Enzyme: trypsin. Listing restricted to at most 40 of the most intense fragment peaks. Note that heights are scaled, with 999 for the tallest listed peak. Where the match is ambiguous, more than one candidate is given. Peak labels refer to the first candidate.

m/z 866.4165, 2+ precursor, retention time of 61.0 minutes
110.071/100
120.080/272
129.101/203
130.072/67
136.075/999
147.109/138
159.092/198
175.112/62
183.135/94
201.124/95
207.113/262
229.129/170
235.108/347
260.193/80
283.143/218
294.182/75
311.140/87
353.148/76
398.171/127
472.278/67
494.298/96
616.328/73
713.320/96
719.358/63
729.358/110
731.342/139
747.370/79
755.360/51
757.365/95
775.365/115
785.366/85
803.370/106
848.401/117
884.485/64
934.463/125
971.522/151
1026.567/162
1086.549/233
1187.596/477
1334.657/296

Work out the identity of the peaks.
294.182 [y2], 494.298 [y4], 884.485 [y7], 971.522 [y8], 1086.549 [y9], 1187.596 [y10], 1334.657 [y11], 235.108 [b2], 398.171 [b3], 129.101 [y1-H2O], 207.113 [a2], 201.124 [internal SL], 283.143 [internal YF-CO], 311.140 [internal YF], 120.080 [imm. F], 136.075 [imm. Y]

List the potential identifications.
YAYFTDSLNYSIFK
ID confidence: high, 99%
Also possible: none in contention

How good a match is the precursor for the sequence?
Calculated m/z: 866.4169; error: -0.4 ppm.

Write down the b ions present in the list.
b2 and b3.